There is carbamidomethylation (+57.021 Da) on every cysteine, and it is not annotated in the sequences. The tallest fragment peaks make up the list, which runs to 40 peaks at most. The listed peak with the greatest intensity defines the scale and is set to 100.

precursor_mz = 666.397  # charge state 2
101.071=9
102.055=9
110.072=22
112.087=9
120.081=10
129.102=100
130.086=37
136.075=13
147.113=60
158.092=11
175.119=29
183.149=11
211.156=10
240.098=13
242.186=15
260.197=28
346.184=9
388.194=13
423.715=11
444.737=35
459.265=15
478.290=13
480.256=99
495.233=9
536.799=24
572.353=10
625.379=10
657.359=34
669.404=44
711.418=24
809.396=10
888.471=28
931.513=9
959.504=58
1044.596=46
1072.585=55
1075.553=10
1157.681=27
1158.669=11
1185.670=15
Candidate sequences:
1. IAHRPSPEALIK, 0.90
Chemical formula: C60H102N18O16
Matched intensity: 68%
Backbone bonds with an ion: 5 of 11
From protein: RPEL repeat protein (NCU02453, V5IMH6)
Protein positions: 104-115
Organism: Neurospora crassa
Order taken from the database: I1-R4, P5-E8
Interpreted peaks:
147.113,y1 +K
260.197,y2 +I
478.290,b4
888.471,b8
444.737,b8^2+
959.504,b9 +A
480.256,b9^2+
1072.585,b10 +L
536.799,b10^2+
1185.670,b11 +I
129.102,y1-H2O
130.086,y1-NH3
242.186,y2-H2O
931.513,a9
1044.596,a10
1157.681,a11
102.055,immonium E
110.072,immonium H
112.087,immonium R-NH3

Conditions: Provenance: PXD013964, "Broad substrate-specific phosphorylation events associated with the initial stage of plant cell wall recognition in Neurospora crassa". Source species: Neurospora crassa. Proteolysis: trypsin. The instrument in this experiment was Q Exactive.